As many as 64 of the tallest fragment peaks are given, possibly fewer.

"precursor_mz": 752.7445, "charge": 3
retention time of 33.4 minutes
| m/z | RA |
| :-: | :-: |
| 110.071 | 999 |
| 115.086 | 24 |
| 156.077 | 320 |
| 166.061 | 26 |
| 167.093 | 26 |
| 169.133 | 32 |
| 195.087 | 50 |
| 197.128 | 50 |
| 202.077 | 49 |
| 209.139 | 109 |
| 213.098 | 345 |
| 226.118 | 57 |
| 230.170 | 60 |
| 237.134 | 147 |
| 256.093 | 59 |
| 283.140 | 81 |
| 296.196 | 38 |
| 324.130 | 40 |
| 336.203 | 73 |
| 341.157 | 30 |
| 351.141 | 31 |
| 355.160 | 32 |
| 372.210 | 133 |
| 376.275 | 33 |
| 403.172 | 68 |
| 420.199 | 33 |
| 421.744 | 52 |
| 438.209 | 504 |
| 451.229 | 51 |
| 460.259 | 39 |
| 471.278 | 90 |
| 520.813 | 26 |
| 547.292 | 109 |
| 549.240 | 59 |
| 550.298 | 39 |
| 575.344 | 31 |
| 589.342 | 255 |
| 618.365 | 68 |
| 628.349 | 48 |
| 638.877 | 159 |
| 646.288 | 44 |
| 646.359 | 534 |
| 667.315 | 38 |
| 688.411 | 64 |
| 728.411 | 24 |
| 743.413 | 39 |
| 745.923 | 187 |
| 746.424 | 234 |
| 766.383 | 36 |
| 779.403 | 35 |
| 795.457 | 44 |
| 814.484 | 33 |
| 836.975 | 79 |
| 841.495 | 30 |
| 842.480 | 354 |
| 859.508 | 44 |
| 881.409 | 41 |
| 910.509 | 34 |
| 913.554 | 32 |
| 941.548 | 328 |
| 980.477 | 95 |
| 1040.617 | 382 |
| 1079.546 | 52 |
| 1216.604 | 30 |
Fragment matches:
156.077 y1
213.098 y2
341.157 y3
438.209 y4
667.315 y6
766.383 y7
881.409 y8
980.477 y9
1079.546 y10
1216.604 y11
460.259 b2
547.292 b3
646.359 b4
743.413 b5
842.480 b6
941.548 b7
1040.617 b8
589.342 b9^2
638.877 b10^2
688.411 b11^2
745.923 b12^2
795.457 b13^2
195.087 y2-H2O
324.130 y3-NH3
420.199 y4-H2O
549.240 y5-NH3
628.349 b4-H2O
836.975 b14-H2O^2
618.365 a4
814.484 a6
913.554 a7
169.133 internal-VP-CO
197.128 internal-VP
209.139 internal-VH-CO
226.118 internal-QP
237.134 internal-VH
283.140 internal-PQG
296.196 internal-VPV
336.203 internal-VVH
451.229 internal-HVVD
110.071 Imm-H
230.170 tag ion
746.424 b12^2 13C
Candidate peptides: {"[TMT6plex]-TESVPVVVHVVDVTQPQGH": "99%"}
Molecular formula: C97[13C]4H163N26[15N]O31
Calculated monoisotopic mass: 2255.2113 Da
Precursor error: +0.2 ppm
Bond coverage: 16 of 18
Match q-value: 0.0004
Residues whose order the peaks leave open: T1-E2, T14-Q15

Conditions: Sample source (organism): Chryseobacterium sp. P567. Conditions of this sample: strain: WX1; material: cells; time: 24 h; medium: doxycycline degradation medium. The peptides come from proteins digested with trypsin. The fragmentation method was HCD, and the measurements were made on Orbitrap Exploris 480.